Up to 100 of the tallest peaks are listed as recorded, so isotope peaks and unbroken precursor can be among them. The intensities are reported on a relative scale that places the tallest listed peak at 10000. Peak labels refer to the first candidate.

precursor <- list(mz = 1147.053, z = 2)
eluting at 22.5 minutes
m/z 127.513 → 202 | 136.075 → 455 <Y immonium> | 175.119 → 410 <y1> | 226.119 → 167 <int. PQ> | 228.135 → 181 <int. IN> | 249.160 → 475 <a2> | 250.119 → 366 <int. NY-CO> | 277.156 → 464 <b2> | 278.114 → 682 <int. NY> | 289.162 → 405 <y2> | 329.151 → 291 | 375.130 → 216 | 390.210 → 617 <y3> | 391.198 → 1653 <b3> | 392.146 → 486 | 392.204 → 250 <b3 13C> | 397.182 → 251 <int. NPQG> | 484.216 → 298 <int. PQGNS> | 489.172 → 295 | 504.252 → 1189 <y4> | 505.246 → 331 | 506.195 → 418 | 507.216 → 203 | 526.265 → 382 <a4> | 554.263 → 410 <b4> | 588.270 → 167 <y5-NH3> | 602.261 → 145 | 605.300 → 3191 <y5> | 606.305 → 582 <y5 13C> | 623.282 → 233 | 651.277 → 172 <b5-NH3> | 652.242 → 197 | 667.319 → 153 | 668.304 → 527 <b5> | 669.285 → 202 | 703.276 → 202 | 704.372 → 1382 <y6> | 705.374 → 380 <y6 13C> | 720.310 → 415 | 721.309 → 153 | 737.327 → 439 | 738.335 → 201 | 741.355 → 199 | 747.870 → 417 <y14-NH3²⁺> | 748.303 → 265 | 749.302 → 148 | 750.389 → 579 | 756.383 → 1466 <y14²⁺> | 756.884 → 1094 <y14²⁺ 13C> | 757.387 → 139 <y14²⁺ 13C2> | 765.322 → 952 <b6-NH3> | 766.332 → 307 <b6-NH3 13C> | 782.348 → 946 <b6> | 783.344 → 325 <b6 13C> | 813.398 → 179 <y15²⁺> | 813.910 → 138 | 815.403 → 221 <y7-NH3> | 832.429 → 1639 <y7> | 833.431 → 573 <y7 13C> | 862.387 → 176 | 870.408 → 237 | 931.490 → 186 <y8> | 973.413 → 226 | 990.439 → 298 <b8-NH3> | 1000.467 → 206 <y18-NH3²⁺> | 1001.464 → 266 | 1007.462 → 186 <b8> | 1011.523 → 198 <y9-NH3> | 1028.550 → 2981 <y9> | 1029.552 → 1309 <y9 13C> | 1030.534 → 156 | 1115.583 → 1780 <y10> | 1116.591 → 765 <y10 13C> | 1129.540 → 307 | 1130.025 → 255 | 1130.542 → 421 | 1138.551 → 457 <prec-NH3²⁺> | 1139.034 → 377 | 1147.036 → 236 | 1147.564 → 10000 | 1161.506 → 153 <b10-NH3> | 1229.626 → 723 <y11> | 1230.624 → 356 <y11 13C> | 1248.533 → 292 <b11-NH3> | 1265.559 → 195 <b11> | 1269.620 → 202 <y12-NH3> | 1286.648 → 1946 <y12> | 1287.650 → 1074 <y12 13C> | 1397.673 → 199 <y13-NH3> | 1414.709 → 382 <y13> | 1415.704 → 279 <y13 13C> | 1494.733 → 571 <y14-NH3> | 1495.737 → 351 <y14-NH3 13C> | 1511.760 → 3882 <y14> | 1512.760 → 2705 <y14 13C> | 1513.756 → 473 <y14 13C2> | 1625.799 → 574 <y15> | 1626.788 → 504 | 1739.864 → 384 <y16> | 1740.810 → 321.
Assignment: YINYNNPQGNSPVQVTNTNR
Certainty: near certain
Mods: none | Formula: C97H149N31O34 | Calculated monoisotopic mass: 2292.0883 Da | Explained intensity: 70% | Protein: Gliding motility protein SprA N-terminal domain-containing protein (Celly_1877, F0RCK3) | Protein's organism: Cellulophaga lytica | Measured neutral mass: 2292.091 Da | Order not shown by the fragments: Y1-I2

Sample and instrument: The study covers Cellulophaga lytica and Pseudosulfitobacter pseudonitzschiae. Experimental condition: material: cells from agar colonies; medium: RMAR agar (1.2% agar). Digestion enzyme: trypsin. These are HCD spectra acquired on Orbitrap Exploris 480.